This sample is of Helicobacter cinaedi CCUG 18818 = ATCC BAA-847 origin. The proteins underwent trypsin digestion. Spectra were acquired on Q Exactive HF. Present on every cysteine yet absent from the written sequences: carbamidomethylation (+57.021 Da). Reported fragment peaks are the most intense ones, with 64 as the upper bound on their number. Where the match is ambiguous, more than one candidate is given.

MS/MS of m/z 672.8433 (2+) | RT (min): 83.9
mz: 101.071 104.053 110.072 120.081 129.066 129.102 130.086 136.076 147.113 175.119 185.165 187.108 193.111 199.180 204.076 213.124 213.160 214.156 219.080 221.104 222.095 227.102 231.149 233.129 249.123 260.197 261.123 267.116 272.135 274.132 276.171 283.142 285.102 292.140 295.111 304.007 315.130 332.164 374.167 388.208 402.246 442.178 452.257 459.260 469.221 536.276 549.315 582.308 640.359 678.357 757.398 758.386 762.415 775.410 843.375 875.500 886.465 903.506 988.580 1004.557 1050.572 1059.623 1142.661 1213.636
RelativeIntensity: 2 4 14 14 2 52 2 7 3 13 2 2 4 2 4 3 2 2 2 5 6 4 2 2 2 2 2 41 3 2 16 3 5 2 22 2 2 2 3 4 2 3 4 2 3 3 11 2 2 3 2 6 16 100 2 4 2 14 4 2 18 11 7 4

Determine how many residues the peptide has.
The peptide is 10 residues long.

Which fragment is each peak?
* 175.119 = y1
* 402.246 = y3
* 549.315 = y4
* 678.357 = y5
* 775.410 = y6
* 388.208 = y6²⁺
* 903.506 = y7
* 452.257 = y7²⁺
* 1050.572 = y8
* 1213.636 = y9
* 295.111 = b2
* 442.178 = b3
* 272.135 = y2-NH3
* 757.398 = y6-H2O
* 758.386 = y6-NH3
* 267.116 = a2
* 227.102 = int PE
* 276.171 = int FK
* 104.053 = immonium M
* 120.081 = immonium F
* 136.076 = immonium Y

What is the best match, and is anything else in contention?
MYFKPEFLNR
Chance of being right: 0.99